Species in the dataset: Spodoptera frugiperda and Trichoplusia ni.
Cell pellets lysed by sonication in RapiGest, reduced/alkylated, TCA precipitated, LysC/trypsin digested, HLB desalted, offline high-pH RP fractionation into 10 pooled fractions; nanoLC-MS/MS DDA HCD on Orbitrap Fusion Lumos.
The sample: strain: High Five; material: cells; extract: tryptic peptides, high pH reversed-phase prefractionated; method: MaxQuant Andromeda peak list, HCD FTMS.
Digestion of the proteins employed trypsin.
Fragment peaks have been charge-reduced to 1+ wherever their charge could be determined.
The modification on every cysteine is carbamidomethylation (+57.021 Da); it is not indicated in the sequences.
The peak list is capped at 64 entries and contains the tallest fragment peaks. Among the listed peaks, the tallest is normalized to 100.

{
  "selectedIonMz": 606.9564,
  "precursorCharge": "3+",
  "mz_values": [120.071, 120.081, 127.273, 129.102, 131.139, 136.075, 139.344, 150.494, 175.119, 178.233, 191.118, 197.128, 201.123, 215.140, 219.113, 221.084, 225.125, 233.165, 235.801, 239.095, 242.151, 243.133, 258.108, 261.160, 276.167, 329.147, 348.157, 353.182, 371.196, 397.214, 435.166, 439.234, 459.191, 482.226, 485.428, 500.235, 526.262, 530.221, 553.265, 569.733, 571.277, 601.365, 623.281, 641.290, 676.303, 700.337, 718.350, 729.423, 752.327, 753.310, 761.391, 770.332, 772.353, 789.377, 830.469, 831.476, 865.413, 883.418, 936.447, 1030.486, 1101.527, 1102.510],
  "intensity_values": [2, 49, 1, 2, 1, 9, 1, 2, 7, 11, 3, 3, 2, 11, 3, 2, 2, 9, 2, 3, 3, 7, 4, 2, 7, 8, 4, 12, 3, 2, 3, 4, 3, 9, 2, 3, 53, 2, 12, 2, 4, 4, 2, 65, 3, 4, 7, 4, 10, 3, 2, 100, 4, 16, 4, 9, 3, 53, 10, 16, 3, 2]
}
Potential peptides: {"ELQEAFAFLEDSYTR": "near certain, 99%"}
Modifications: none | Chemical formula: C82H119N19O28 | Calculated monoisotopic mass: 1817.8472 Da | Precursor mass error: +0.1 ppm | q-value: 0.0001
Fragment matches:
- 175.119: y1+
- 276.167: y2+
- 439.234: y3+
- 526.262: y4+
- 641.290: y5+
- 770.332: y6+
- 883.418: y7+
- 1030.486: y8+
- 1101.527: y9+
- 243.133: b2+
- 371.196: b3+
- 500.235: b4+
- 571.277: b5+
- 718.350: b6+
- 789.377: b7+
- 936.447: b8+
- 623.281: y5-H2O+
- 752.327: y6-H2O+
- 753.310: y6-NH3+
- 865.413: y7-H2O+
- 225.125: b2-H2O+
- 353.182: b3-H2O+
- 482.226: b4-H2O+
- 553.265: b5-H2O+
- 700.337: b6-H2O+
- 772.353: b7-NH3+
- 215.140: a2+
- 191.118: internal AF-CO
- 219.113: internal AF
- 233.165: internal FL-CO
- 242.151: internal LQ
- 258.108: internal QE
- 261.160: internal FL
- 329.147: internal QEA
- 348.157: internal EAF
- 120.081: Imm-F
- 136.075: Imm-Y